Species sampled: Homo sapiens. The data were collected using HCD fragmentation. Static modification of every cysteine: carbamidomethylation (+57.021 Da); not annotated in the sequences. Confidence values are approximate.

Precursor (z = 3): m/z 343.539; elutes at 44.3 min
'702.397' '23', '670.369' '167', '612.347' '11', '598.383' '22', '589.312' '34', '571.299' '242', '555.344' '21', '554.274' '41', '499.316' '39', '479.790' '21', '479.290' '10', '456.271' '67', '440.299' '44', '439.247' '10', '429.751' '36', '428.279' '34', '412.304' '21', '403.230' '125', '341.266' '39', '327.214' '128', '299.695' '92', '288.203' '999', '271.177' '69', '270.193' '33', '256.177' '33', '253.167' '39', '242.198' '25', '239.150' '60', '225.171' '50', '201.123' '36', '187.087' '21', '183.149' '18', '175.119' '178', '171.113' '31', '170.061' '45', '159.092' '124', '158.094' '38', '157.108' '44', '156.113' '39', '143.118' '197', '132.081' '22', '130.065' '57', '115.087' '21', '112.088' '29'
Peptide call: AVRLWDLR (very strong, 99%)
Modified residues: none
Elemental formula: C47H77N15O11
Calculated mass: 1027.5927 Da
Bond coverage: 7 of 7
Source protein: THO complex subunit 6 (THOC6, Q86W42)
Species: Homo sapiens
Residues whose order the peaks leave open: none
Annotation: 112.088 -> immonium R-NH3, 143.118 -> a2, 157.108 -> y1-H2O, 158.094 -> y1-NH3, 159.092 -> immonium W, 171.113 -> b2, 175.119 -> y1, 256.177 -> internal VR, 270.193 -> y2-H2O, 271.177 -> y2-NH3, 288.203 -> y2, 327.214 -> b3, 403.230 -> y3, 412.304 -> a4, 429.751 -> y6++, 440.299 -> b4, 456.271 -> internal RLW, 479.290 -> y7++, 555.344 -> internal VRLW, 571.299 -> y4-H2O, 589.312 -> y4, 702.397 -> y5